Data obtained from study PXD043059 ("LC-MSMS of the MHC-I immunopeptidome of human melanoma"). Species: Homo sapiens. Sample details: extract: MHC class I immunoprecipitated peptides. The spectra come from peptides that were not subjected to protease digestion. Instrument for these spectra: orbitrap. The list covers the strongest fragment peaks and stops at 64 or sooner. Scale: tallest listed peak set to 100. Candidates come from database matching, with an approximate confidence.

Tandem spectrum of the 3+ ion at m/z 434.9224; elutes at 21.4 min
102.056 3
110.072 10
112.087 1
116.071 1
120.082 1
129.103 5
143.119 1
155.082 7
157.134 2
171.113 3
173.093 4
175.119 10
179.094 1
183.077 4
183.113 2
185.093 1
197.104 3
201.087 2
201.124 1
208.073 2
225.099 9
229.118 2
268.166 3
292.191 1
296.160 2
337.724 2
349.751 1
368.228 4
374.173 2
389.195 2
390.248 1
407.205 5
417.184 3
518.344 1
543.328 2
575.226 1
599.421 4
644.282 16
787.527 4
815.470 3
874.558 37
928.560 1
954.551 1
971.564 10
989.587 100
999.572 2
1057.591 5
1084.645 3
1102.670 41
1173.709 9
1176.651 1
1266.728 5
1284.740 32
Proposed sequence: EAIDSLRKSKR [secure]
PTMs: none | Formula: C54H99N19O18 | Explained intensity: 61% | Bonds covered: 9 of 10 | Species: Homo sapiens | Precursor neutral mass: 1301.745 Da
Annotated peaks:
102.056 3 a1
110.072 10 none
112.087 1 immonium R-NH3
116.071 1 none
120.082 1 none
129.103 5 none
143.119 1 none
155.082 7 none
157.134 2 none
171.113 3 none
173.093 4 a2
175.119 10 y1
179.094 1 none
183.077 4 b2-H2O
183.113 2 int SL-H2O
185.093 1 none
197.104 3 none
201.087 2 b2
201.124 1 int SL
208.073 2 none
225.099 9 none
229.118 2 int ID
268.166 3 none
292.191 1 none
296.160 2 b3-H2O
337.724 2 y5++
349.751 1 none
368.228 4 y9+++
374.173 2 none
389.195 2 none
390.248 1 y3
407.205 5 none
417.184 3 none
518.344 1 y4
543.328 2 y9-NH3++
575.226 1 none
599.421 4 none
644.282 16 none
787.527 4 y6
815.470 3 none
874.558 37 y7
928.560 1 none
954.551 1 none
971.564 10 none
989.587 100 y8
999.572 2 none
1057.591 5 none
1084.645 3 none
1102.670 41 y9
1173.709 9 y10
1176.651 1 none
1266.728 5 none
1284.740 32 none